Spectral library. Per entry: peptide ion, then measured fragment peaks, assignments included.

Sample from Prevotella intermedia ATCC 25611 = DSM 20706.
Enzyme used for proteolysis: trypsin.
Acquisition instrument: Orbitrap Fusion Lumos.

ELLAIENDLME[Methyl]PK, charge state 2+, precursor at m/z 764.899
- pico 102.054 intens. 5 [a1]
- pico 111.616 intens. 3
- pico 120.080 intens. 4
- pico 126.392 intens. 3
- pico 129.102 intens. 7 [y1-H2O]
- pico 130.086 intens. 4 [y1-NH3]
- pico 135.128 intens. 3
- pico 136.076 intens. 6
- pico 138.158 intens. 3
- pico 139.125 intens. 4
- pico 147.113 intens. 9 [y1]
- pico 150.706 intens. 3
- pico 157.133 intens. 11 [LA-CO internal]
- pico 175.119 intens. 4
- pico 180.297 intens. 4
- pico 181.036 intens. 4
- pico 185.128 intens. 10 [LA internal]
- pico 197.128 intens. 11
- pico 203.139 intens. 5
- pico 215.139 intens. 71 [a2]
- pico 225.123 intens. 12 [b2-H2O]
- pico 226.154 intens. 8 [y2-H2O]
- pico 243.133 intens. 100 [b2]
- pico 244.165 intens. 51 [y2]
- pico 244.781 intens. 4
- pico 298.212 intens. 10 [LLA internal]
- pico 310.212 intens. 11
- pico 314.170 intens. 7 [AIE internal]
- pico 315.168 intens. 4
- pico 326.207 intens. 7
- pico 338.207 intens. 58 [b3-H2O]
- pico 355.197 intens. 6
- pico 356.218 intens. 37 [b3]
- pico 359.118 intens. 5 [END internal]
- pico 369.212 intens. 25 [y3-H2O]
- pico 381.250 intens. 6
- pico 387.224 intens. 14 [y3]
- pico 399.261 intens. 7 [a4]
- pico 409.244 intens. 22 [b4-H2O]
- pico 427.254 intens. 24 [b4]
- pico 441.196 intens. 5
- pico 454.192 intens. 5
- pico 472.203 intens. 9 [IEND internal]
- pico 474.201 intens. 7 [NDLM internal]
- pico 518.264 intens. 13 [y4]
- pico 522.327 intens. 6 [b5-H2O]
- pico 603.244 intens. 7
- pico 631.348 intens. 18 [y5]
- pico 639.301 intens. 6
- pico 656.325 intens. 7
- pico 729.271 intens. 5
- pico 746.302 intens. 11
- pico 746.373 intens. 5 [y6]
- pico 842.355 intens. 6
- pico 860.415 intens. 20 [y7]
- pico 929.330 intens. 5
- pico 954.297 intens. 6
- pico 971.445 intens. 10 [y8-H2O]
- pico 989.459 intens. 62 [y8]
- pico 1009.807 intens. 5
- pico 1102.544 intens. 56 [y9]
- pico 1173.578 intens. 67 [y10]
- pico 1246.335 intens. 5
- pico 1286.662 intens. 24 [y11]
Conf.: high

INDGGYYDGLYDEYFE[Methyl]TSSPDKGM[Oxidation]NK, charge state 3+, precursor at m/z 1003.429
- pico 120.080 intens. 16 [immonium F]
- pico 129.102 intens. 13 [y1-H2O]
- pico 136.075 intens. 100 [immonium Y]
- pico 183.113 intens. 22
- pico 200.139 intens. 16 [a2]
- pico 201.123 intens. 13
- pico 211.107 intens. 13 [b2-NH3]
- pico 228.134 intens. 32 [b2]
- pico 230.077 intens. 38 [ND internal]
- pico 245.077 intens. 9 [DE internal]
- pico 261.155 intens. 14 [y2]
- pico 278.113 intens. 11 [GGY internal]
- pico 279.097 intens. 19 [YD internal]
- pico 286.139 intens. 16 [DGL internal]
- pico 327.094 intens. 11
- pico 336.119 intens. 19 [YDG internal]
- pico 341.181 intens. 14 [PDK internal]
- pico 343.161 intens. 17 [b3]
- pico 344.120 intens. 30 [NDGG internal]
- pico 365.145 intens. 14
- pico 393.140 intens. 18 [DGGY internal]
- pico 401.214 intens. 13 [y4-CH4SO]
- pico 403.197 intens. 10 [y7^2+]
- pico 408.140 intens. 24 [YDE internal]
- pico 412.182 intens. 10
- pico 421.208 intens. 12
- pico 440.178 intens. 14 [b5-NH3]
- pico 449.202 intens. 16 [YDGL internal]
- pico 462.162 intens. 23
- pico 465.212 intens. 36 [y4]
- pico 478.269 intens. 9
- pico 479.188 intens. 22
- pico 490.157 intens. 21
- pico 507.184 intens. 16
- pico 529.309 intens. 24 [y5-CH4SO]
- pico 556.206 intens. 9
- pico 575.247 intens. 15
- pico 584.271 intens. 9
- pico 592.273 intens. 10
- pico 593.307 intens. 34 [y5]
- pico 741.389 intens. 35 [y7-CH4SO]
- pico 788.364 intens. 9 [y7-NH3]
- pico 805.386 intens. 61 [y7]
- pico 828.421 intens. 15 [y8-CH4SO]
- pico 892.419 intens. 28 [y8]
- pico 915.456 intens. 16 [y9-CH4SO]
- pico 970.912 intens. 16 [y16^2+]
- pico 979.449 intens. 36 [y9]
- pico 1016.500 intens. 33 [y10-CH4SO]
- pico 1055.966 intens. 19 [y18^2+]
- pico 1080.497 intens. 41 [y10]
- pico 1113.478 intens. 9 [y19^2+]
- pico 1113.981 intens. 18 [y19^2+ M+1]
- pico 1159.557 intens. 22 [y11-CH4SO]
- pico 1163.009 intens. 9 [y20-CH4SO^2+]
- pico 1195.013 intens. 17 [y20^2+]
- pico 1223.557 intens. 37 [y11]
- pico 1306.625 intens. 30 [y12-CH4SO]
- pico 1370.624 intens. 32 [y12]
- pico 1469.690 intens. 11 [y13-CH4SO]
- pico 1533.692 intens. 14 [y13]
- pico 1713.762 intens. 10 [y15-CH4SO]
- pico 1777.745 intens. 12 [y15]
- pico 1876.820 intens. 12 [y16-CH4SO]
Conf.: high